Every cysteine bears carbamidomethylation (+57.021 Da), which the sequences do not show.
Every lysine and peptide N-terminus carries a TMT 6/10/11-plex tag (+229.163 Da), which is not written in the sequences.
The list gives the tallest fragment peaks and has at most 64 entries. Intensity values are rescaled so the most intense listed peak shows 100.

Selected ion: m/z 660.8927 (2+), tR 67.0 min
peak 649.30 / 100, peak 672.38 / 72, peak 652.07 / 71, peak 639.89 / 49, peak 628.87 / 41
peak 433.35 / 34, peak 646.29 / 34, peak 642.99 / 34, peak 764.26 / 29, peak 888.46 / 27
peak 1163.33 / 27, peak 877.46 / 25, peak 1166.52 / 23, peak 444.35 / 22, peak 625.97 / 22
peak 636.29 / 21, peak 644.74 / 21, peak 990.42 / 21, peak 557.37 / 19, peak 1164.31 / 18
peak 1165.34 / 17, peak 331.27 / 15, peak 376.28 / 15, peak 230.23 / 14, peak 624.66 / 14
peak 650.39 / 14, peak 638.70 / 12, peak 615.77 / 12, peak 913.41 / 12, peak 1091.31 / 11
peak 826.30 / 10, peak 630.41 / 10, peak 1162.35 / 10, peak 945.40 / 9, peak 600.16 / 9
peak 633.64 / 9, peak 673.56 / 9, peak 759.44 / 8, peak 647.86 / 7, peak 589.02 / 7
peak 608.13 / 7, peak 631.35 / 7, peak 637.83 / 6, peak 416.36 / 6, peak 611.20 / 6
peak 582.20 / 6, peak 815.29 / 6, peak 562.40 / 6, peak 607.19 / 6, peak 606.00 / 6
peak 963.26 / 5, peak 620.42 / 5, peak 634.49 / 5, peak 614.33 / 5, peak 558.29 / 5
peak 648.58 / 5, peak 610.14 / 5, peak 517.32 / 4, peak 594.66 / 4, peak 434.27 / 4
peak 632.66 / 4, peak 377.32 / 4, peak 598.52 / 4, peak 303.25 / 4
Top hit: TLLDSEGK
Match probability: 99%
Modifications: only the fixed ones; Formula: C52[13C]8H103N11[15N]2O19; Calculated mass: 1319.7702 Da; Backbone bonds with an ion: 7 of 7; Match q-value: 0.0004; Protein match: DBH-like monooxygenase protein 1 (MOXD1, Q6UVY6); Residues: 29-36; Species: Homo sapiens; Neutral mass: 1319.771 Da; Residues whose order the peaks leave open: none
Explained peaks: 649.30 y4; 672.38 b4; 652.07 parent-18(2+); 433.35 y2; 764.26 y5; 888.46 b6; 877.46 y6; 444.35 b2; 990.42 y7; 557.37 b3; 331.27 b1; 376.28 y1; 650.39 y4 13C; 945.40 b7; 673.56 b4 13C; 759.44 b5; 562.40 y3; 558.29 b3 13C; 434.27 y2 13C; 377.32 y1 13C; 303.25 a1

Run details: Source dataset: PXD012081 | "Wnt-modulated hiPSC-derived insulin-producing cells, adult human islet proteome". The analysed material came from Homo sapiens. Sample conditions: run type: fraction series; material: hiPSC-derived pancreatic endocrine cells and adult pancreatic islets (mixed in TMT pool); extract: basic pH reversed-phase peptide fraction. Protein digestion was performed with trypsin. Instrument and fragmentation method: Orbitrap Fusion, CID. Fragment tolerance: 0.5 m/z.